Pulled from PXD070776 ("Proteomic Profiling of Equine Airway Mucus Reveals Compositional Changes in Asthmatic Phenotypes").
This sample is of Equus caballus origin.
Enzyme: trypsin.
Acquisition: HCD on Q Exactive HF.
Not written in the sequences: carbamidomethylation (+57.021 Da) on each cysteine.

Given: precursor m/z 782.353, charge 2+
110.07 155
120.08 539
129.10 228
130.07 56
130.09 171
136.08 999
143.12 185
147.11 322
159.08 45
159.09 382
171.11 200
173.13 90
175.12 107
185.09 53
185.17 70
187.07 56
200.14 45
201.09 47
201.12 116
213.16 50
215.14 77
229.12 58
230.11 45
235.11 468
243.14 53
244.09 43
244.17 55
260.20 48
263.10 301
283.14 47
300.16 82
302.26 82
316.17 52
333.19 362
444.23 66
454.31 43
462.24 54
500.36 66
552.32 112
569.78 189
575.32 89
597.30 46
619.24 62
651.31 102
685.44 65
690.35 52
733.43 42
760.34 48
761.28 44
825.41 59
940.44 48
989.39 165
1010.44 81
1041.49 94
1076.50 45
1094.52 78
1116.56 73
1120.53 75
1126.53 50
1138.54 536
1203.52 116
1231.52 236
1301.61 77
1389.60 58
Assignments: [(147.11, "y1 +K"), (333.19, "y2 +W"), (462.24, "y3 +E"), (575.32, "y4 +I"), (690.35, "y5 +D"), (940.44, "y7 +D(+21.98)I"), (1041.49, "y8 +T"), (1138.54, "y9 +P"), (569.78, "y9^2"), (1301.61, "y10 +Y"), (651.31, "y10^2"), (263.10, "b2 +DF"), (761.28, "b6"), (989.39, "b8 +ID"), (1231.52, "b10 +IE"), (129.10, "y1-18"), (130.09, "y1-17"), (316.17, "y2-17"), (444.23, "y3-18"), (1120.53, "y9-18"), (235.11, "a2"), (1203.52, "a10"), (201.12, "int. ID-28"), (215.14, "int. IE-28"), (229.12, "int. ID"), (243.14, "int. IE"), (120.08, "imm(F)"), (136.08, "imm(Y)"), (159.09, "imm(W)")]
Interpretation: DFYPTDIDIEWK and a sodium ion in place of a proton (+21.982 Da), position not fixed by the fragments
Confidence: probable
Precursor neutral mass: 1562.691 Da